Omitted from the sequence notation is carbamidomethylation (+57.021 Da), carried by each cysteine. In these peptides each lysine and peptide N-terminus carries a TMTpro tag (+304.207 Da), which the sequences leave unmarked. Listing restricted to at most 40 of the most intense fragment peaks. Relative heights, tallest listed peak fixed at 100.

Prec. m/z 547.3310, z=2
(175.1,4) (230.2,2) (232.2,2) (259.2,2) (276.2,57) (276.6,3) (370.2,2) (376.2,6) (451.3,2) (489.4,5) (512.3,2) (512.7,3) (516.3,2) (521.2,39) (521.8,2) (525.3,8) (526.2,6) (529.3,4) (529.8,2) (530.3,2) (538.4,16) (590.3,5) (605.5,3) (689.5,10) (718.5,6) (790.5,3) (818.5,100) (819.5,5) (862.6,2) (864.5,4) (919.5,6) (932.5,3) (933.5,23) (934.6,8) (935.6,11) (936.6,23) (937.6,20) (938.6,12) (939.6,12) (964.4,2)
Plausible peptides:
1. AITVETR (confidence 99%)
Molecular formula: C41[13C]7H85N11[15N]2O15
Theoretical neutral mass: 1092.6464 Da
Cleavages seen: 6 of 6
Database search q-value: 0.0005
Protein: Circadian input-output histidine kinase CikA (KY5_2675, A0A291Q895)
Organism: Streptomyces formicae
Ions assigned:
* 818.5 = b5
* 276.2 = y2
* 538.4 = prec-18^2
* 689.5 = b4
* 919.5 = b6
* 718.5 = y6
* 376.2 = b1
* 489.4 = b2
* 819.5 = b5 13C
* 590.3 = b3
* 175.1 = y1
* 605.5 = y5
* 790.5 = a5
* 259.2 = y2-17

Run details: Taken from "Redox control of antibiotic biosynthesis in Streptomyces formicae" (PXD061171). The biological material was derived from Streptomyces formicae. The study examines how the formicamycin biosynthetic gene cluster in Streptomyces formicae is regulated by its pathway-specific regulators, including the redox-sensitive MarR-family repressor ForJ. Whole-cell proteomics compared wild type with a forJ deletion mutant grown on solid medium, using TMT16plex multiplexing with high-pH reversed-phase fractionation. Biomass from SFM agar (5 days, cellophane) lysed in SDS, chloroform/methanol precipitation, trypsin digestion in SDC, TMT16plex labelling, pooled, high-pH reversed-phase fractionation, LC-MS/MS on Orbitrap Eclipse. Protease for the digest: trypsin. MS instrument: Orbitrap Eclipse | fragmentation: CID. Fragment tolerance: 0.5 m/z.